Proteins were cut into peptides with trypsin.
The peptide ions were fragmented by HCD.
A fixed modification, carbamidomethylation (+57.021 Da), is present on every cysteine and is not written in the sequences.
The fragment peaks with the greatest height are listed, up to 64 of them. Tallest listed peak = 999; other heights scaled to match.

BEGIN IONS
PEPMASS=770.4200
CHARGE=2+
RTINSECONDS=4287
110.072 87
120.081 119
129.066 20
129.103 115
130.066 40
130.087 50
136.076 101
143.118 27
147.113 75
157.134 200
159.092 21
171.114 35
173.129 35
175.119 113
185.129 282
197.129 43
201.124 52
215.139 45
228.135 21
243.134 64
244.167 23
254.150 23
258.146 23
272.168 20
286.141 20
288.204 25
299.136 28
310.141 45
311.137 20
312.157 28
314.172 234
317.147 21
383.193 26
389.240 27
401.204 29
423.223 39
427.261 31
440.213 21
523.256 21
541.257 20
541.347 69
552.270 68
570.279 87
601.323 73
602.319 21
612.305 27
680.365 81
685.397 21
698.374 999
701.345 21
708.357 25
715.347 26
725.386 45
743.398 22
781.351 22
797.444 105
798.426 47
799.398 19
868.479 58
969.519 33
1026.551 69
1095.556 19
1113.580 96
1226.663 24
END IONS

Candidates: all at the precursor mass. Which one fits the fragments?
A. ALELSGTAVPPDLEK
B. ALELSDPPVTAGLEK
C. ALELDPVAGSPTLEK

A, ALELSGTAVPPDLEK. For the b and y ions, the match counts are 14 for A, 8 for B and 7 for C.

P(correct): 99%
Assigned peaks: 129.103 y(1)-H2O, 130.087 y(1)-NH3, 143.118 internal-AV-CO, 147.113 y(1), 157.134 a(2), 171.114 internal-AV, 173.129 internal-LS-CO, 185.129 b(2), 197.129 internal-VP, 201.124 internal-LS, 215.139 internal-LE-CO, 243.134 internal-LE, 258.146 y(2)-H2O, 310.141 internal-PPD, 314.172 b(3), 317.147 internal-SGTA, 389.240 y(3), 423.223 internal-PPDL, 427.261 b(4), 552.270 internal-PPDLE, 601.323 y(5), 680.365 y(6)-H2O, 698.374 y(6), 725.386 b(8)-H2O, 743.398 b(8), 797.444 y(7), 868.479 y(8), 969.519 y(9), 1026.551 y(10), 1113.580 y(11), 1226.663 y(12)